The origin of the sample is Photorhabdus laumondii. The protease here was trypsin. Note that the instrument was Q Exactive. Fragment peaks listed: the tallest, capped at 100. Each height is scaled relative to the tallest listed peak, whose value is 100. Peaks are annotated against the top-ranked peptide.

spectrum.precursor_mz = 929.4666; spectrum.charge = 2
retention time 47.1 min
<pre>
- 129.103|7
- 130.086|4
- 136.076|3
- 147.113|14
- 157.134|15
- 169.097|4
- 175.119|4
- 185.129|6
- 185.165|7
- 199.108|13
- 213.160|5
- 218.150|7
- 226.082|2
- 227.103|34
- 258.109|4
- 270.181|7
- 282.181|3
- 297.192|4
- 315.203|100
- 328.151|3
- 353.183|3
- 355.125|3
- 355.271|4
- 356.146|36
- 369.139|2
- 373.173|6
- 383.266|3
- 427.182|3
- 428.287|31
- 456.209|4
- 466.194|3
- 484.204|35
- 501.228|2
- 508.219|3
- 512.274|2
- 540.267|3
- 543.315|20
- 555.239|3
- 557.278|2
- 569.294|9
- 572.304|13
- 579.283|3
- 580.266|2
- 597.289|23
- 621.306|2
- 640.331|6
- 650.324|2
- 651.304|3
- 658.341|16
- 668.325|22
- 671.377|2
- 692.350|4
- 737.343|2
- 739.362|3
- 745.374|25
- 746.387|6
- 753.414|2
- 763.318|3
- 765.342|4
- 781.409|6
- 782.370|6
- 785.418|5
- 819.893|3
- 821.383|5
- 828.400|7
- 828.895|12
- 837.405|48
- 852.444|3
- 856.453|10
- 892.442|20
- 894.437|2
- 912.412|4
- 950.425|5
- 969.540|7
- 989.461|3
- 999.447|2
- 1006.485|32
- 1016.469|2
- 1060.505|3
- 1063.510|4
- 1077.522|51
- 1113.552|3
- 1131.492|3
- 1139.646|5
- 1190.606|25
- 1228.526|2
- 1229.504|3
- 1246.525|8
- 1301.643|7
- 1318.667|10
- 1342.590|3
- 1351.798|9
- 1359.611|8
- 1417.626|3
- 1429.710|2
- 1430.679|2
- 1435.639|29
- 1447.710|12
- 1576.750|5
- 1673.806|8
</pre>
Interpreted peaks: y1 +K at 147.11, y2 +A at 218.15, y3 +P at 315.20, y4 +I at 428.29, y5 +D at 543.32, y6 +N[Deamidated] at 658.34, y7 +S at 745.37, y8 +F at 892.44, y9 +N at 1006.49, y10 +A at 1077.52, y11 +L at 1190.61, y12 +Q at 1318.67, y13 +E at 1447.71, y14 +E at 1576.75, y15 +P at 1673.81, y15++ at 837.41, b2 +AL at 185.13, b3 +P at 282.18, b5 +EE at 540.27, b6 +Q at 668.33, b7 +L at 781.41, b8 +A at 852.44, b10 +NF at 1113.55, y1-H2O at 129.10, y1-NH3 at 130.09, y3-H2O at 297.19, y6-H2O at 640.33, y9-NH3 at 989.46, y10-NH3 at 1060.51, y12-NH3 at 1301.64, y13-H2O at 1429.71, y15-H2O++ at 828.40, y15-NH3++ at 828.90, b6-NH3 at 651.30, a2 at 157.13, a5 at 512.27, a7 at 753.41, int(PA) at 169.10, int(PE-CO) at 199.11, int(PE) at 227.10, int(EQ) at 258.11, int(PEE) at 356.15, int(PEEQ) at 484.20, int(PEEQL) at 597.29, y7 13C at 746.39
Assignment: ALPEEQLANFSN[Deamidated]DIPAK
Estimated probability: 99%
Lower-ranked matches: none in contention
PTMs: deamidation on N12
Monoisotopic mass: 1856.9156 Da
Intensity explained: 74%
Bonds covered: 15 of 16
Protein's organism: Photorhabdus laumondii
Precursor neutral mass: 1856.919 Da
Order not shown by the fragments: A1-L2